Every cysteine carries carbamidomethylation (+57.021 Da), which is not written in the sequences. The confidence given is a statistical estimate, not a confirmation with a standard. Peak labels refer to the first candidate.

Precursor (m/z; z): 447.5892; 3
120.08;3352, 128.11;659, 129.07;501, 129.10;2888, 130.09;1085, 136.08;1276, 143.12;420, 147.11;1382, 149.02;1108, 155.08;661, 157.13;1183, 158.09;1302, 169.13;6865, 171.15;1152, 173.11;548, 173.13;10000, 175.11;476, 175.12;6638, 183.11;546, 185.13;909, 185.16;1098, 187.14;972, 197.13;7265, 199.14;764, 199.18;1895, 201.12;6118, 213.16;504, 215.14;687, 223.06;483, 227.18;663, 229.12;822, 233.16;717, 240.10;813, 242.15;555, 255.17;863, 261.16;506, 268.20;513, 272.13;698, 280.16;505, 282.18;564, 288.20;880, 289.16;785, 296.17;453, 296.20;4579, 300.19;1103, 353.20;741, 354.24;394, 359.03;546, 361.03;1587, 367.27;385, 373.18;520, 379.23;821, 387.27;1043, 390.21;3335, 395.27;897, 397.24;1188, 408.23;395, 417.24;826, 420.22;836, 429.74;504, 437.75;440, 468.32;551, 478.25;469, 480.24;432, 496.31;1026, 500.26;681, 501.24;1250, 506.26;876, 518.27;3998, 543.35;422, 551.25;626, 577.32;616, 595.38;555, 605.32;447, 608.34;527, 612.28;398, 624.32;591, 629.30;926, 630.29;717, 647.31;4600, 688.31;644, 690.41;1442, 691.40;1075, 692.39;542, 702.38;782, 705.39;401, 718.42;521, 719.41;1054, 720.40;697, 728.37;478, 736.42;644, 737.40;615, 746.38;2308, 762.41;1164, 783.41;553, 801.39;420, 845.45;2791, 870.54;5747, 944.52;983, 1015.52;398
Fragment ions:
m/z 158.09: y1-NH3
m/z 173.13: a2
m/z 175.12: y1
m/z 183.11: b2-H2O
m/z 201.12: b2
m/z 272.13: y2-NH3
m/z 282.18: b3-H2O
m/z 289.16: y2
m/z 296.20: internal-VPV
m/z 300.19: b3
m/z 373.18: y3-NH3
m/z 379.23: b4-H2O
m/z 390.21: y3
m/z 395.27: internal-VPVV
m/z 397.24: b4
m/z 468.32: a5
m/z 496.31: b5
m/z 500.26: y4-H2O
m/z 501.24: y4-NH3
m/z 518.27: y4
m/z 595.38: b6
m/z 629.30: y5-H2O
m/z 647.31: y5
m/z 728.37: y6-H2O
m/z 746.38: y6
m/z 845.45: y7
m/z 944.52: y8
First choice: SLVPVVVEQTNR
Match probability: 0.99
Molecular formula: C58H101N17O19; Monoisotopic mass: 1339.7460 Da; Mass error: -0.1 ppm; Share of listed intensity explained: 44%; Backbone bonds with an ion: 10 of 11; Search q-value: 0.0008; Observed mass: 1339.746 Da; Residues the ladder does not order: S1-L2

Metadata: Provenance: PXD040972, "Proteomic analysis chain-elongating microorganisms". Recorded for this sample: organism: Clostridium kluyveri-dominated enrichment culture; material: cell pellet; medium: mineral medium. Protease used: trypsin. For these measurements the instrument was Q Exactive and fragmentation was done by HCD.